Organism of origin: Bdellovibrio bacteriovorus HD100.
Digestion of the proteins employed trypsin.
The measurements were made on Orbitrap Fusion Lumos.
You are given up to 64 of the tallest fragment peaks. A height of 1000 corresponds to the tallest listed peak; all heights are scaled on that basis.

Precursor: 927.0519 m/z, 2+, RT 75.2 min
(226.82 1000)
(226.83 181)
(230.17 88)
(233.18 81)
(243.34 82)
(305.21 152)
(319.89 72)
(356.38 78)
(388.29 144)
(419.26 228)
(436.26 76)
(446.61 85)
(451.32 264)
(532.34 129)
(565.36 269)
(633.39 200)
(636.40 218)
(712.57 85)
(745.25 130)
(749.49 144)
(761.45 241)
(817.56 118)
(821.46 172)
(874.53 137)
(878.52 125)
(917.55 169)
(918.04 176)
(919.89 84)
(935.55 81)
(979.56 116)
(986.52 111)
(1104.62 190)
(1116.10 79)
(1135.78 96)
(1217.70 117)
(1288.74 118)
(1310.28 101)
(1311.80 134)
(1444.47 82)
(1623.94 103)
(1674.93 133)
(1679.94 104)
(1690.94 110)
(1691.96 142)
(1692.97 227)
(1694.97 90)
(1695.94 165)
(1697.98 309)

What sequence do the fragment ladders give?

The precursor ion at m/z 927.0519 carries charge 2+, so its neutral mass is 1852.089 Da.

Beginning at water plus a proton (19.018), read the y ions from the C-terminus:
y1 451.32: +432.30 = K(+304.21)
y2 565.36: +114.04 = N
y3 636.40: +71.04 = A
y4 749.49: +113.09 = L/I
y5 878.52: +129.03 = E
y6 979.56: +101.04 = T
From the final y ion to the full peptide (MH+): 873.54 = a stretch that the mass alone does not identify

From a start of one proton (1.007), the b ions read from the N-terminal end:
b1 419.26: +418.25 = N with the terminal +304.21
b2 532.34: +113.08 = L/I
b3 633.39: +101.05 = T
b4 761.45: +128.06 = Q
b5 874.53: +113.08 = L/I
b7 1104.62: +230.09 = tentatively E + T, or M + V, order unknown
b8 1217.70: +113.08 = L/I
b9 1288.74: +71.04 = A
Delta mass, final b ion to full peptide (MH+ minus water): 546.35 = tentatively K(+304.21) + N, order unknown

The spectrum is assigned to [+304.2071]-NITQLTELANK[+304.2071], calculated mass 1852.092 Da. Telling L from I takes more than these masses.

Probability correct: 99%
Peak annotations:
305.21	cleaved tag
419.26	b1
451.32	y1
532.34	b2
565.36	y2
633.39	b3
636.40	y3
749.49	y4
761.45	b4
874.53	b5
878.52	y5
918.04	parent-H2O^2
979.56	y6
1104.62	b7
1217.70	b8
1288.74	b9